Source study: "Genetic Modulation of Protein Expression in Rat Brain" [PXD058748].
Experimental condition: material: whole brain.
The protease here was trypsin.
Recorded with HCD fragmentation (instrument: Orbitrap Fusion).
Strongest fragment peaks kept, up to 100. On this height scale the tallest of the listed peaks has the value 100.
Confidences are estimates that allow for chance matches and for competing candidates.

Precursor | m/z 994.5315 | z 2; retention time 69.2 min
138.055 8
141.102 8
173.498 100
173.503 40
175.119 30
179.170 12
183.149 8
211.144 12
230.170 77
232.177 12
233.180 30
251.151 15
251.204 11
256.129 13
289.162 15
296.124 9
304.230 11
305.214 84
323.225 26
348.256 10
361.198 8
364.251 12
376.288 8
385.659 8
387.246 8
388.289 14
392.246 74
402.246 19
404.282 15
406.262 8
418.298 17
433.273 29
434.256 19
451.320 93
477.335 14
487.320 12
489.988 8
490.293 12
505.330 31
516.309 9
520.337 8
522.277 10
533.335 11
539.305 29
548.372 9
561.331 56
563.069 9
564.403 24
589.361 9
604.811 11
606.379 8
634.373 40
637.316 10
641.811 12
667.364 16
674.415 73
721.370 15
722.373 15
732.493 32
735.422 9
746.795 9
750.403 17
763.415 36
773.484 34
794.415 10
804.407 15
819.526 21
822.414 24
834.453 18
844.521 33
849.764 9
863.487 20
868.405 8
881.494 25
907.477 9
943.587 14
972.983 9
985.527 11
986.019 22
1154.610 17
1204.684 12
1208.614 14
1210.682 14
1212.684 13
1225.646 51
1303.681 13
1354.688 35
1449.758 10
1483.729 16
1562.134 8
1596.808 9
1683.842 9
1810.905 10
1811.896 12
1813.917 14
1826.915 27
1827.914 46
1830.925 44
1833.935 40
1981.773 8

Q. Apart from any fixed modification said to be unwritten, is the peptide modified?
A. Yes (a TMTpro tag on the N-terminus and carbamidomethylation on C6).

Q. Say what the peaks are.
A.
m/z 175.119: y1 +R
m/z 289.162: y2 +N
m/z 402.246: y3 +L
m/z 539.305: y4 +H
m/z 667.364: y5 +Q
m/z 881.494: y7 +TL
m/z 1154.610: y9 +C[Carbamidomethyl]L
m/z 1225.646: y10 +A
m/z 1354.688: y11 +E
m/z 1483.729: y12 +E
m/z 1596.808: y13 +I
m/z 392.246: b1 +[TMTpro]-S
m/z 505.330: b2 +I
m/z 634.373: b3 +E
m/z 763.415: b4 +E
m/z 834.453: b5 +A
m/z 1208.614: b8 +C[Carbamidomethyl]LT
m/z 1449.758: b10 +LQ
m/z 907.477: b13^2+ +HLN
m/z 522.277: y4-NH3
m/z 863.487: y7-H2O
m/z 604.811: y10-NH3^2+
m/z 487.320: b2-H2O
m/z 1303.681: b9-H2O
m/z 364.251: a1
m/z 477.335: a2
m/z 606.379: a3
m/z 735.422: a4
m/z 985.527: precursor-H2O^2+
m/z 986.019: precursor-NH3^2+
m/z 305.214: cleaved tag

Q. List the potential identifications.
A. [TMTpro]-SIEEAC[Carbamidomethyl]LTLQHLNR
Probability: 99%

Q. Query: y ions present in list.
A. y1, y2, y3, y4, y5, y7, y9, y10, y11, y12 and y13.

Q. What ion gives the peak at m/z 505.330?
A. The peak at m/z 505.330 comes from b2, that is, the first 2 residues (SI), charge 1+.

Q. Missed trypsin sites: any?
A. Missed cleavages: none.